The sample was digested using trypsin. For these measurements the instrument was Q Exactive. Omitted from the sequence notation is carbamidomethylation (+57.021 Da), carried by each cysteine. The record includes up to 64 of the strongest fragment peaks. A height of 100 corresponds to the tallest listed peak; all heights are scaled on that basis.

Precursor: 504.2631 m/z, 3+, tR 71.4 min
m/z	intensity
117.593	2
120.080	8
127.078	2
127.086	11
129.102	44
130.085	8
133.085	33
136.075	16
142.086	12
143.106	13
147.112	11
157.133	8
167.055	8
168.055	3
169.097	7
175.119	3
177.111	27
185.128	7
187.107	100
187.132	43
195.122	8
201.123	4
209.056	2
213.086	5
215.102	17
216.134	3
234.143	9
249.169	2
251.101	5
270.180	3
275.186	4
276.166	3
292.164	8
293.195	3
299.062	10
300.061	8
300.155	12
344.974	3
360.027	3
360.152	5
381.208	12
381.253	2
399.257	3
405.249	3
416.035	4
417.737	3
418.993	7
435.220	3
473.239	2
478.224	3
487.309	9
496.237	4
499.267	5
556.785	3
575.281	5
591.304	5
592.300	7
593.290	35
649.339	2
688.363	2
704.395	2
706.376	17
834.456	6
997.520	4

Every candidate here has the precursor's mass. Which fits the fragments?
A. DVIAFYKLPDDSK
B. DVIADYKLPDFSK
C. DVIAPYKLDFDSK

DVIADYKLPDFSK (B). The b and y ions that match come to 5 for A, 13 for B and 6 for C.

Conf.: 0.99
Fragment matches: 120.080 is imm(F) | 129.102 is y1-H2O | 130.085 is y1-NH3 | 136.075 is imm(Y) | 147.112 is y1 | 157.133 is int. IA-CO | 185.128 is int. IA | 187.107 is a2 | 213.086 is int. PD | 215.102 is b2 | 216.134 is y2-H2O | 234.143 is y2 | 292.164 is int. YK | 300.155 is int. IAD | 360.152 is int. PDF | 381.208 is y3 | 405.249 is int. YKL | 417.737 is y7++ | 473.239 is int. LPDF | 478.224 is y4-H2O | 496.237 is y4 | 499.267 is y8++ | 556.785 is y9++ | 575.281 is y5-H2O | 592.300 is y10++ | 593.290 is y5 | 688.363 is y6-H2O | 706.376 is y6 | 834.456 is y7 | 997.520 is y8